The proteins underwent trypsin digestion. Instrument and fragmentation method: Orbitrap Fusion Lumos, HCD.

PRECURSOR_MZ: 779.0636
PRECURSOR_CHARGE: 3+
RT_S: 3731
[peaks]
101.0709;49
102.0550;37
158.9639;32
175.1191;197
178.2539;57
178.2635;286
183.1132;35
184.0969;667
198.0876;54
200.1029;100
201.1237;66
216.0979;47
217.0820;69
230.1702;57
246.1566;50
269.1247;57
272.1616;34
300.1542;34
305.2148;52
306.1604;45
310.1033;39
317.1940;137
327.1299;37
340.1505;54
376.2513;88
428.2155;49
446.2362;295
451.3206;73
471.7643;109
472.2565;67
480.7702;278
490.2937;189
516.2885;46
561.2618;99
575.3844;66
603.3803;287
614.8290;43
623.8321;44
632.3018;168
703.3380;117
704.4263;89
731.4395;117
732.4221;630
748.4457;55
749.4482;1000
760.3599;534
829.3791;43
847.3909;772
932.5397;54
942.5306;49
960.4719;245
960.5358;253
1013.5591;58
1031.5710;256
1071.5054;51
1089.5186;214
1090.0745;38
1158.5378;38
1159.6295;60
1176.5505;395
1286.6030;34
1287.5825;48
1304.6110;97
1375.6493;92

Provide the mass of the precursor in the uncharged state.
Take the m/z, subtract 1.00728, multiply what remains by 3, and you get 2334.169 Da.

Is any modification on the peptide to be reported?
Yes, it has a TMTpro tag on the N-terminus and succinylation on K5.

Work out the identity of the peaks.
175.1191: y1 +R
246.1566: y2 +A
317.1940: y3 +A
446.2362: y4 +E
561.2618: y5 +D
632.3018: y6 +A
703.3380: y7 +A
760.3599: y8 +G
847.3909: y9 +S
960.4719: y10 +L
1089.5186: y11 +E
1176.5505: y12 +S
1304.6110: y13 +Q
1375.6493: y14 +A
376.2513: b1 +[TMTpro]-A
490.2937: b2 +N
603.3803: b3 +L
732.4221: b4 +E
960.5358: b5 +K[Succinyl]
480.7702: b5(2+)
1031.5710: b6 +A
516.2885: b6(2+)
1159.6295: b7 +Q
623.8321: b8(2+) +S
829.3791: y9-H2O
1071.5054: y11-H2O
1158.5378: y12-H2O
1286.6030: y13-H2O
1287.5825: y13-NH3
942.5306: b5-H2O
471.7643: b5-H2O(2+)
472.2565: b5-NH3(2+)
1013.5591: b6-H2O
614.8290: b8-H2O(2+)
575.3844: a3
704.4263: a4
932.5397: a5
183.1132: LS-H2O internal
198.0876: QS-H2O internal
200.1029: AQ internal
201.1237: LS internal
216.0979: QS internal
217.0820: SE internal
272.1616: K[Succinyl]A-CO internal
300.1542: K[Succinyl]A internal
428.2155: K[Succinyl]AQ internal
101.0709: imm(Q)
102.0550: imm(E)
305.2148: whole tag

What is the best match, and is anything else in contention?
[TMTpro]-ANLEK[Succinyl]AQSELSGAADEAAR, highly likely

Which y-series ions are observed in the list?
y1, y2, y3, y4, y5, y6, y7, y8, y9, y10, y11, y12, y13 and y14.

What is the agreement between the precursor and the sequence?
Taking 779.0614 as the calculated m/z, the error equals +2.8 ppm.